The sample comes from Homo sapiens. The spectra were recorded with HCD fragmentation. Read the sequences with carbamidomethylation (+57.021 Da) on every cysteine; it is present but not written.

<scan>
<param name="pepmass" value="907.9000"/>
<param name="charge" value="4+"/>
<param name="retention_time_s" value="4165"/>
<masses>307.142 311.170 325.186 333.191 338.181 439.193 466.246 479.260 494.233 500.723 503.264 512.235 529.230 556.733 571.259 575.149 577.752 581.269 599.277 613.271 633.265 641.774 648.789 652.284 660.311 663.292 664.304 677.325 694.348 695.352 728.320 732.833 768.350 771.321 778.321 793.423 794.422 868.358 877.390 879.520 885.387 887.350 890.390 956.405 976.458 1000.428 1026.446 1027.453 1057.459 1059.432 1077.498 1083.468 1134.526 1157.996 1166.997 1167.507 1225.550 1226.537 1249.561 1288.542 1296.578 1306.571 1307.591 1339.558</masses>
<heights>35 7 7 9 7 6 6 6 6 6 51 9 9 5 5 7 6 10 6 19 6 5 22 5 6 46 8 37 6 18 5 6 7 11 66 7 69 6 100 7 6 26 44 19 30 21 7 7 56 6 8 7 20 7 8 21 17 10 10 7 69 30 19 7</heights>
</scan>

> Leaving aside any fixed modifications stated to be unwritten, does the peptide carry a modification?
Nope.

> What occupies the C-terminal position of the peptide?
Lysine, i.e. K.

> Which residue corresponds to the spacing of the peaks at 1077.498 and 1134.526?
That is a gap of 57.028, so it matches glycine (G) (residue mass 57.021).

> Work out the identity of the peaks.
mz,ion
307.142,y2
311.170,int AAPA
338.181,b3
439.193,y7++
479.260,int PAAPAA
500.723,b9++
503.264,y4
529.230,b10++
577.752,b11++
613.271,b12++
648.789,b13++
663.292,y5
732.833,b15++
768.350,b16++
778.321,y6
877.390,y7
887.350,b8
976.458,y8
1000.428,b9
1057.459,b10
1077.498,y9
1134.526,y10
1157.996,y25-H2O++
1166.997,y25++
1167.507,y25++ isotope
1225.550,b12
1249.561,y11
1288.542,y12-H2O
1296.578,b13
1306.571,y12

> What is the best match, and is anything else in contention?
{"LHSACSACLGPAAPAAANSSGDGGAAGDGTVVDCPVCK": "99%"}